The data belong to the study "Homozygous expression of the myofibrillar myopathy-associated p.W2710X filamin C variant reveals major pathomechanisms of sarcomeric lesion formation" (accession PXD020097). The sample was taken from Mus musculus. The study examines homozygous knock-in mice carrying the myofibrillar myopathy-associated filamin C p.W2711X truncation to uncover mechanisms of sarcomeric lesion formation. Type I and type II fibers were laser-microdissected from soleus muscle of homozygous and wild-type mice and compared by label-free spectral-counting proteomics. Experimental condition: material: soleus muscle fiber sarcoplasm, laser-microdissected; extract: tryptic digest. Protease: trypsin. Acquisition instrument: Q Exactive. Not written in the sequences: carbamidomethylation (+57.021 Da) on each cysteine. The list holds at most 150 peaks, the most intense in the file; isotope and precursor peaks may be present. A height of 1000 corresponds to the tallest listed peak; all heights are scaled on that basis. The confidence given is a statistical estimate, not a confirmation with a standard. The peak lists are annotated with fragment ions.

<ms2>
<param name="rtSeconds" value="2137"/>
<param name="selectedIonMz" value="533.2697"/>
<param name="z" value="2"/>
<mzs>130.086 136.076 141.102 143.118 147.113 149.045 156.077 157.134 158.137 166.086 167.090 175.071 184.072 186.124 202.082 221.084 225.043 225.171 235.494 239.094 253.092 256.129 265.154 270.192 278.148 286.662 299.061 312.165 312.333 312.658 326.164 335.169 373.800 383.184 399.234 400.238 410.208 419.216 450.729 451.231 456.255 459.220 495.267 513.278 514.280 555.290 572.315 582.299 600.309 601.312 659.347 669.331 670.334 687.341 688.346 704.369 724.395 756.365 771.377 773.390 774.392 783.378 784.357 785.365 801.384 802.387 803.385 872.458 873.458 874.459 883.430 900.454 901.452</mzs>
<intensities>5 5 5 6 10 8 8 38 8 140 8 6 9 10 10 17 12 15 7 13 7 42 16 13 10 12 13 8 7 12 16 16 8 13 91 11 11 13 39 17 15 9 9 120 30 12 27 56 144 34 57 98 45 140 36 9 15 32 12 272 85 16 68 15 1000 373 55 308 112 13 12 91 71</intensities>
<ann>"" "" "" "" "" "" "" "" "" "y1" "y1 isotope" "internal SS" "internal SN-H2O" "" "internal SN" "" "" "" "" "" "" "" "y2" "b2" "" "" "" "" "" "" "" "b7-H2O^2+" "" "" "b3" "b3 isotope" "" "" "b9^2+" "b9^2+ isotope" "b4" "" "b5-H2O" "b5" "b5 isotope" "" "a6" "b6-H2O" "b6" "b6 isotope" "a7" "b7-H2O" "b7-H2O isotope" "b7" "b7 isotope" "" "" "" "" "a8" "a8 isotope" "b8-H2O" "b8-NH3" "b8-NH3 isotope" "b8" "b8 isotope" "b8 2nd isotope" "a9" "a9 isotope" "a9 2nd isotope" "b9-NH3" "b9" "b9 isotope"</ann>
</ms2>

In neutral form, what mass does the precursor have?
From (m/z − 1.00728) × 2 we get 1064.525 Da.

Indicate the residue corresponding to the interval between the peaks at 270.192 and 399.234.
Between the peaks lies a gap of 129.042, matching glutamate (E), for which the residue mass is 129.043.

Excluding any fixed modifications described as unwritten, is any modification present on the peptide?
Modifications to report: none.

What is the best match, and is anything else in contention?
RIEGGSSNVF
Confidence in the match: almost certain, 99%

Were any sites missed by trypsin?
Total missed: 1 (after R1).

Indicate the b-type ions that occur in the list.
b2, b3, b4, b5, b6, b7, b8 and b9.